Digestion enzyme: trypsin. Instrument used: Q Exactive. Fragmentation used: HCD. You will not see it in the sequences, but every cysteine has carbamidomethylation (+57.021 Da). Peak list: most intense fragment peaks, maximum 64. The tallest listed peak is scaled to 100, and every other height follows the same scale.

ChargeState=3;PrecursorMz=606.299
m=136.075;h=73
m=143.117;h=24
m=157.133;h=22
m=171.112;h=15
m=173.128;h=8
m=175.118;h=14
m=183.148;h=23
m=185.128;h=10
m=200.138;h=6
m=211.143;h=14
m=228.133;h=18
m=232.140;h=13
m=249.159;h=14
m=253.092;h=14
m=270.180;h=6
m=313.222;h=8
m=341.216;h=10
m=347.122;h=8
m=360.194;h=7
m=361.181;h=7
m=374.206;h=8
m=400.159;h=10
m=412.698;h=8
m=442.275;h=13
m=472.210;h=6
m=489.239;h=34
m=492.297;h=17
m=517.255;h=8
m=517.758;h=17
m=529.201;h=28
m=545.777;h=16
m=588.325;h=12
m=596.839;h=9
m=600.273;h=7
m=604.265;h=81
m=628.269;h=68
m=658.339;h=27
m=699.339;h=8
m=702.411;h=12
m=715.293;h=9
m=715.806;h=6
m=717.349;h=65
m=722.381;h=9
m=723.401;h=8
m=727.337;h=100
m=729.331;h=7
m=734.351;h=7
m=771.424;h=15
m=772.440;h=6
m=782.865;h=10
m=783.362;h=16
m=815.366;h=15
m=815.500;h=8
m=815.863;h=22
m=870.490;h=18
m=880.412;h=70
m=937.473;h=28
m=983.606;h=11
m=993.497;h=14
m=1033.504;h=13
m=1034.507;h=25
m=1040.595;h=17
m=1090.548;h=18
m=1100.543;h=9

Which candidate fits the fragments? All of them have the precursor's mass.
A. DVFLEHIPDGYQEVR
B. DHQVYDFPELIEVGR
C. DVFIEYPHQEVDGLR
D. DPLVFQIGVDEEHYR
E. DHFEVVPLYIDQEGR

E, DHFEVVPLYIDQEGR.

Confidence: 99%
Annotated peaks: y1 at 175.12; y2 at 232.14; y3 at 361.18; y4 at 489.24; y5 at 604.27; y6 at 717.35; y7 at 880.41; y8 at 993.50; y9 at 1090.55; y9++ at 545.78; b2 at 253.09; b3 at 400.16; b4 at 529.20; b5 at 628.27; b6 at 727.34; b7++ at 412.70; b8 at 937.47; b9 at 1100.54; y4-NH3 at 472.21; y6-H2O at 699.34; a5 at 600.27; int. PL-CO at 183.15; int. PL at 211.14; int. PLY at 374.21; Imm-Y at 136.08